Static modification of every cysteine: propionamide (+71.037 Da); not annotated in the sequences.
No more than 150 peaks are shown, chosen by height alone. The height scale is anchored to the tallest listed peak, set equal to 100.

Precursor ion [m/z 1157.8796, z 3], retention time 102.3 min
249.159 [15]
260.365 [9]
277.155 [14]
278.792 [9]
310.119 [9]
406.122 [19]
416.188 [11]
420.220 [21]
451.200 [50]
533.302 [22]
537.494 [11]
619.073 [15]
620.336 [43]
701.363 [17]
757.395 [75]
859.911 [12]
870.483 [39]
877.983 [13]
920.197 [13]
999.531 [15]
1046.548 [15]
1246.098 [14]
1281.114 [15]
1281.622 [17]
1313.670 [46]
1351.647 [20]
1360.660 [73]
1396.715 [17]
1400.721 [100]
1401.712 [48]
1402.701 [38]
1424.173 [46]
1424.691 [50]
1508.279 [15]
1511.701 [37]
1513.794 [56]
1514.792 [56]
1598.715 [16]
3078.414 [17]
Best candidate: IYCCGAGTAADTDMTTQLISSNLELHSLSTGR
Confidence: 0.90
PTMs: only the fixed ones; Chemical formula: C143H235N41O53S3; Mass error: +1.5 ppm; Matched intensity: 61%; Cleavages seen: 14 of 31; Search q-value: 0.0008; Cleavage: one end was not made by the enzyme; Order not fixed by the main ion series: I1-Y2, G5-T8, A9-T16, Q17-L18, S21-L23, S29-R32
Ions assigned:
y13: 1400.721
y7: 757.395
y14: 1513.794
y14 isotope: 1514.792
b3: 451.200
y28++: 1424.173
y12: 1313.670
y6: 620.336
y8: 870.483
y5: 533.302
y4: 420.220
y26-NH3++: 1351.647
internal CCG: 406.122
y24++ isotope: 1281.622
a2: 249.159
y24++: 1281.114
y9: 999.531
b2: 277.155
y16++: 877.983

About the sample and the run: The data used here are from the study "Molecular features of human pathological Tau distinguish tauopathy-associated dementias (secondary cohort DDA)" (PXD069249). Organism(s): Homo sapiens. Experimental condition: material: brain tissue, Brodmann area 39; extract: sarkosyl-insoluble fraction; clinical group: progressive supranuclear palsy. Proteolysis: trypsin. Instrument: Q Exactive HF; fragmentation: HCD.